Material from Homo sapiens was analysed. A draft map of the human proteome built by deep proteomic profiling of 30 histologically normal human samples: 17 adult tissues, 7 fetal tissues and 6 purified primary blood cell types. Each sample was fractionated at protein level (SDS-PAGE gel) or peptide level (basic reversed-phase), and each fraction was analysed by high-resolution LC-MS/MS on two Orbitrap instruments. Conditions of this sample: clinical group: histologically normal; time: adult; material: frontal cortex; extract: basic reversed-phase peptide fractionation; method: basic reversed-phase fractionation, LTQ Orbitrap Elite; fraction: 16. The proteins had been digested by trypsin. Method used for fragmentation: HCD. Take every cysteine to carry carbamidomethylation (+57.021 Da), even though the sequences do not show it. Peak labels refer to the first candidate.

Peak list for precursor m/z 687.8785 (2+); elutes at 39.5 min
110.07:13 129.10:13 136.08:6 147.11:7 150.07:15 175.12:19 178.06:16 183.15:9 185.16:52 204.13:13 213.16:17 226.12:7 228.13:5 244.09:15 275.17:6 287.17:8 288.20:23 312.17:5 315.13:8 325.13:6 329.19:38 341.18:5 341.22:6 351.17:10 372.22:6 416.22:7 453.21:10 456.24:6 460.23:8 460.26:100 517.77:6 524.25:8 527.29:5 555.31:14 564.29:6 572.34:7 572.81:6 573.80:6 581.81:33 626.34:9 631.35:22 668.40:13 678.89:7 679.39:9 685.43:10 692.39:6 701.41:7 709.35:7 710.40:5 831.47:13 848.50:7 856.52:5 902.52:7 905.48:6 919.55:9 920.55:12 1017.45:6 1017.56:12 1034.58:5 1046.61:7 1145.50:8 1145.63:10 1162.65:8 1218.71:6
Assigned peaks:
m/z 136.08: immonium Y
m/z 175.12: y1
m/z 185.16: a2
m/z 213.16: b2
m/z 228.13: internal VQ
m/z 244.09: internal QD
m/z 312.17: y3-17
m/z 315.13: internal QDA
m/z 329.19: y3
m/z 341.22: b3
m/z 416.22: y7-17^2
m/z 456.24: b4
m/z 460.26: y8^2
m/z 517.77: y9^2
Possible identities:
- LVQDAYLSRPGR (0.99)
PTMs: none
Formula: C60H99N19O18
Monoisotopic mass: 1373.7415 Da
Mass error: +0.7 ppm
Intensity explained: 38%
Protein: Plexin-A1 (PLXNA1, Q9UIW2)
Species: Homo sapiens
Neutral mass: 1373.742 Da
Order not fixed by the main ion series: L1-V2, A5-R9, P10-G11